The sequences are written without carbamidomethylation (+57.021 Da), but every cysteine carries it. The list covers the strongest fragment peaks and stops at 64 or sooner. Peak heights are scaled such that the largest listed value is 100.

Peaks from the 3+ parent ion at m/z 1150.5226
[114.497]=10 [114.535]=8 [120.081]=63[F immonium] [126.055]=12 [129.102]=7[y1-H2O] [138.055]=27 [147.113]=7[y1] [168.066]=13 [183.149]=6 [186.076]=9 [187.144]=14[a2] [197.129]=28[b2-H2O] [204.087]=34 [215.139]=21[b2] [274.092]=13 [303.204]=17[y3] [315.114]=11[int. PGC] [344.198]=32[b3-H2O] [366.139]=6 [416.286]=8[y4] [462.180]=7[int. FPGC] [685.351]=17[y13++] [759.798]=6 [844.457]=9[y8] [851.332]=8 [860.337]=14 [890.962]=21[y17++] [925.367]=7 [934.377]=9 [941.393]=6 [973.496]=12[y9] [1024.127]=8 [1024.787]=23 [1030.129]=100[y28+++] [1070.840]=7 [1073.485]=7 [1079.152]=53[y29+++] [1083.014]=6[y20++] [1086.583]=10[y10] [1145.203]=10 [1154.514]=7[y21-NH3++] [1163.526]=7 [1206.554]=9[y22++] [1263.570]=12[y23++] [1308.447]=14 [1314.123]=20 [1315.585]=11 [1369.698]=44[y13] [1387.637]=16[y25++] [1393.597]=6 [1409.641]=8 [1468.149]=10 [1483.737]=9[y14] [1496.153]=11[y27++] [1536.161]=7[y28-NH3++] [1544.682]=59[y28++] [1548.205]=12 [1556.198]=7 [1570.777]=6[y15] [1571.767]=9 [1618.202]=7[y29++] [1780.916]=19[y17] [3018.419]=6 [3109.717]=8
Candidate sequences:
  ITFPGCFTNSCCSHPLSNPGELEENNAIGVK, 0.99
Calculated monoisotopic mass: 3448.5486 Da; Explained intensity: 65%; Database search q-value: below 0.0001; Species: Mus musculus; Order taken from the database: I1-T2, G5-C6, F7-T8, S10-C11, C12-H14, P15-L16, P19-E21, E24-A27, G29-V30

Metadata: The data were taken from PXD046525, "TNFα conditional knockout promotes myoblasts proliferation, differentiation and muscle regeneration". The sample was obtained from Mus musculus. Sample details: material: primary myoblasts; genotype: floxed control (Tnf flox); time: 2 days differentiation; extract: cytoplasmic protein fraction. Protease for the digest: trypsin. The instrument was Orbitrap Exploris 480, and the fragmentation method was HCD.